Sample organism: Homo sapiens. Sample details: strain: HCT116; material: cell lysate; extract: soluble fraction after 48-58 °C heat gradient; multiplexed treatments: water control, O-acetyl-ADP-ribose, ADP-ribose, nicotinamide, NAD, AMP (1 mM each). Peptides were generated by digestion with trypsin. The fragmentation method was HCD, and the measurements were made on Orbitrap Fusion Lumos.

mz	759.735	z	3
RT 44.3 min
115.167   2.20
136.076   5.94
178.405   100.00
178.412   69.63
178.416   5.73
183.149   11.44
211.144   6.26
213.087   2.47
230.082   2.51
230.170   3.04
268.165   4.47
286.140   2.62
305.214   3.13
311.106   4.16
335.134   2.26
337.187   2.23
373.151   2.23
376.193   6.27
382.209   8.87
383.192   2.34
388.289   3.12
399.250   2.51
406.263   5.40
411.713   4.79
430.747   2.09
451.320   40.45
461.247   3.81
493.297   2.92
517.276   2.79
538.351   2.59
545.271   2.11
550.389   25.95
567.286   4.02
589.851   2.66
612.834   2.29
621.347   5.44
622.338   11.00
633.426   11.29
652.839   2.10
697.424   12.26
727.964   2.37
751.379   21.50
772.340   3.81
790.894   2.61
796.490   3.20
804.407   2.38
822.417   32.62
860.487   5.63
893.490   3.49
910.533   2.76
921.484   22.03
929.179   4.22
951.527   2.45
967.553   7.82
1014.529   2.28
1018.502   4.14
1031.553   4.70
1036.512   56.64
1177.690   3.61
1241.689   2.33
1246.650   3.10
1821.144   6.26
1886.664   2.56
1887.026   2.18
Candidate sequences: {"[+304.2071]-TSEEAVDPLGNYM[+15.9949]VK[+304.2071]": "99%"}
PTMs: a TMTpro tag on the N-terminus, oxidation on M13 and a TMTpro tag on K15; Formula: C87[13C]14H163N19[15N]4O33S; Explained intensity: 59%; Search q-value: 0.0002; Taxon: Homo sapiens; Neutral mass: 2276.183 Da; Order taken from the database: P8-L9, G10-N11
Assigned peaks:
b7 1036.512
y1 451.320
b5 822.417
y2 550.389
b6 921.484
b4 751.379
y3 697.424
int PL-CO 183.149
y3-CH4SO 633.426
b3 622.338
int PLGN 382.209
y6-CH4SO 967.553
int PL 211.144
immonium Y 136.076
y4 860.487
y8(2+) 621.347
b1 406.263
y6 1031.553
int PLG 268.165
int YM[+15.9949] 311.106
b7-H2O 1018.502
y8-CH4SO 1177.690
a6 893.490
y4-CH4SO 796.490
cleaved tag 305.214
b9 1246.650
b2 493.297
y5-CH4SO 910.533
int AVD 286.140
int DP 213.087
b5-H2O 804.407
int AVDP 383.192
y8 1241.689
y8-NH3(2+) 612.834
y6-NH3 1014.529
int GNY 335.134
int PLGNY 545.271
y4(2+) 430.747